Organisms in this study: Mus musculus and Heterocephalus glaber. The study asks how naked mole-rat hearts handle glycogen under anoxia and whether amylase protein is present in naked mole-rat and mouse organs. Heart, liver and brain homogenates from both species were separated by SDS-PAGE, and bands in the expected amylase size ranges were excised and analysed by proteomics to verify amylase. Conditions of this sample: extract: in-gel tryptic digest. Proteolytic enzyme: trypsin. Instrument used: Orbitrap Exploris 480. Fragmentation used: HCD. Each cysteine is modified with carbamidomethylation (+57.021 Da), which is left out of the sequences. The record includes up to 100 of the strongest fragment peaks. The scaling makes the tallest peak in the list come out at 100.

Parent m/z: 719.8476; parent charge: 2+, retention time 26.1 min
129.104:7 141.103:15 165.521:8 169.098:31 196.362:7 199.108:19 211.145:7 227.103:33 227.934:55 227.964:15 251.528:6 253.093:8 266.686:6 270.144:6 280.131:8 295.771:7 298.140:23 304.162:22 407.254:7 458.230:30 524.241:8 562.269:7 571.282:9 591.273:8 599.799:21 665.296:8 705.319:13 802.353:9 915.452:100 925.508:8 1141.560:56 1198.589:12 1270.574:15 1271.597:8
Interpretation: APEPEPLNTADER (confident)
PTMs: none | Elemental formula: C60H95N17O24 | Calculated mass: 1437.6736 Da | Mass error: +4.9 ppm | Share of listed intensity explained: 68% | Cleavages seen: 6 of 12 | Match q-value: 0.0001 | Protein match: Aspartyl aminopeptidase (DNPEP, G5AKJ4) | Protein's organism: Heterocephalus glaber | Precursor neutral mass: 1437.681 Da | Order taken from the database: A1-P2, P4-E5, P6-L7, T9-D11, E12-R13
Peaks accounted for: 915.452 is y8; 1141.560 is y10; 227.103 is int(PE); 169.098 is b2; 458.230 is y8++; 298.140 is b3; 304.162 is y2; 199.108 is int(PE-CO); 1270.574 is y11; 141.103 is a2; 705.319 is y6; 571.282 is y10++; 591.273 is y5; 524.241 is b5; 280.131 is b3-H2O; 211.145 is int(PL); 562.269 is y10-H2O++; 270.144 is a3